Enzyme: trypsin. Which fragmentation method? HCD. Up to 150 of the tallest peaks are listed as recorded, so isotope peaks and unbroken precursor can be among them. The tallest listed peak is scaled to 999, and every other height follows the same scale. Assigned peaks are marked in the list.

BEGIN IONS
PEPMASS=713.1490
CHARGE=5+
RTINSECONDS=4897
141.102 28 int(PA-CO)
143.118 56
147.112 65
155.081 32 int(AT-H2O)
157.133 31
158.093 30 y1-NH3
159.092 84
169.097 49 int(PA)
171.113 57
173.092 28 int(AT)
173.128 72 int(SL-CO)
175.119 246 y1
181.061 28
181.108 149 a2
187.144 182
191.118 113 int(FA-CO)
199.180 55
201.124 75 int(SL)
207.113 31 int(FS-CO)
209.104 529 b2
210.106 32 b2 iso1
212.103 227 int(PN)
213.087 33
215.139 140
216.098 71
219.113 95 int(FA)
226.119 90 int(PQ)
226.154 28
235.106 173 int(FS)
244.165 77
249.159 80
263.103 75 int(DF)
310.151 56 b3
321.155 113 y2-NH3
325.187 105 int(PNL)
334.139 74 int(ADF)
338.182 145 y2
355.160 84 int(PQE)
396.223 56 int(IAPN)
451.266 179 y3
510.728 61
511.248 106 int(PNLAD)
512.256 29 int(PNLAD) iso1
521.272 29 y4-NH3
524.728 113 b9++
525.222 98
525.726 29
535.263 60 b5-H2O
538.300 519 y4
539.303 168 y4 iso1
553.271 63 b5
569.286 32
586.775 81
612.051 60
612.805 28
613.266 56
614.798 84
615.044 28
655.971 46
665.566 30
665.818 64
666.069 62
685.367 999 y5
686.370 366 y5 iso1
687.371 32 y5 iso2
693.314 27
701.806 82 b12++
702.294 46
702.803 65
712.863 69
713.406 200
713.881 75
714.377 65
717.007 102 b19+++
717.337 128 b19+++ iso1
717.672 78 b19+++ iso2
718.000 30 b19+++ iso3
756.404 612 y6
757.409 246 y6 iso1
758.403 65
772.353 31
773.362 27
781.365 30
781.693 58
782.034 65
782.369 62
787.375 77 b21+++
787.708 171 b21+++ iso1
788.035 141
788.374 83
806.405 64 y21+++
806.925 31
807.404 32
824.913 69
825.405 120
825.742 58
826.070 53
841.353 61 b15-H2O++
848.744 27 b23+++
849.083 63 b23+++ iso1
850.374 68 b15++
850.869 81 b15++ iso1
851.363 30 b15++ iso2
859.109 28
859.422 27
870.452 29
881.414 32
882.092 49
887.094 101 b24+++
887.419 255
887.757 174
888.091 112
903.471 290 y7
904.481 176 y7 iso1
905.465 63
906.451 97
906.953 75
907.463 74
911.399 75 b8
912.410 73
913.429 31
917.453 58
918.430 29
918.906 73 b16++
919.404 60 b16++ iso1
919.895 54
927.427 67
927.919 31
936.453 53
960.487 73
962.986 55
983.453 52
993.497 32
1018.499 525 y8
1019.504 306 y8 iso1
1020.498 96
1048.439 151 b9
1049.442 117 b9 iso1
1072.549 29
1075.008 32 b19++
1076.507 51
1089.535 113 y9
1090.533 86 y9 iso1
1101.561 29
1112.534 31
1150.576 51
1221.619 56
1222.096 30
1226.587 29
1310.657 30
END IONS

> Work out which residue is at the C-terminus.
Arginine [R].

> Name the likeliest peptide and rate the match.
HATKDDNEHPQEPAEHKIAPNLADFAFSLYR
Reliability: firm
Other contenders: n/a

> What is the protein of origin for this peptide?
Serpin family A member 1 (SERPINA1, A0A5F5PRE7), residues 36 to 66 (shared; other genes: 1).

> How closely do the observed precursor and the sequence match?
Theory gives m/z 713.1487; the error is then +0.4 ppm.

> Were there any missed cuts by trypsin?
The missed-cleavage count is 2, with no cut after K4 and K17.